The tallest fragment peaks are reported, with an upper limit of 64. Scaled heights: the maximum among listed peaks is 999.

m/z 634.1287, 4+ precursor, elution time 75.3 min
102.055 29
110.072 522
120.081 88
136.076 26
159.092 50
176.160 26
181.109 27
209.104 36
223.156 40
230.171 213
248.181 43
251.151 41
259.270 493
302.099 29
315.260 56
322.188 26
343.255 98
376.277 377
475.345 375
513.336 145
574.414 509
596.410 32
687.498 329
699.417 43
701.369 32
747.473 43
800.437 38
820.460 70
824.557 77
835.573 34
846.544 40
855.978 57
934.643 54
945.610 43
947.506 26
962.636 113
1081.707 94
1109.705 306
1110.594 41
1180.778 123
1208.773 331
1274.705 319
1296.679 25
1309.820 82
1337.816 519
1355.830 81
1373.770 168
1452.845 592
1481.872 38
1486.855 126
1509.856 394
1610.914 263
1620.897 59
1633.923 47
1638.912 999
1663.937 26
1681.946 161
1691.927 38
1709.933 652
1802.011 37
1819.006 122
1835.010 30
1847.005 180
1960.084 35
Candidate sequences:
* [+229.1629]-IPRPAVVFVEN[+0.9840]GEAHLVVK[+229.1629] (95%)
PTMs: a TMT 6/10/11-plex tag on the N-terminus, deamidation on N11 and a TMT 6/10/11-plex tag on K19
Calculated monoisotopic mass: 2532.4834 Da
Share of listed intensity explained: 81%
Bond coverage: 14 of 18
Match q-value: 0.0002
Protein: Diaminopimelate decarboxylase (lysA, P23630)
Position in protein: 401-419
Peak identities: y1 at 376.28; y2 at 475.35; y3 at 574.41; y4 at 687.50; y5 at 824.56; b1 at 343.26; b3 at 596.41; b7 at 962.64; b8 at 1109.71; b9 at 1208.77; b10 at 1337.82; b11 at 1452.85; b12 at 1509.86; b13 at 1638.91; b14 at 1709.93; b15 at 1847.01; b16 at 1960.08; b5-NH3 at 747.47; b6-NH3 at 846.54; b7-NH3 at 945.61; b13-H2O at 1620.90; b14-H2O at 1691.93; a1 at 315.26; a7 at 934.64; a8 at 1081.71; a9 at 1180.78; a10 at 1309.82; a12 at 1481.87; a13 at 1610.91; a14 at 1681.95; a15 at 1819.01; int AH-CO at 181.11; int AH at 209.10; int HL-CO at 223.16; int HL at 251.15; int EN[+0.9840]G at 302.10; int AHL at 322.19; imm E at 102.06; imm H at 110.07; imm F at 120.08; whole tag at 230.17

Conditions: The sample was prepared from Bacillus subtilis PY79. Sample conditions: strain: PY79; material: mature spores; extract: high pH reversed-phase peptide fraction; fraction: 5. Cleaved with trypsin. Measured on Orbitrap Fusion.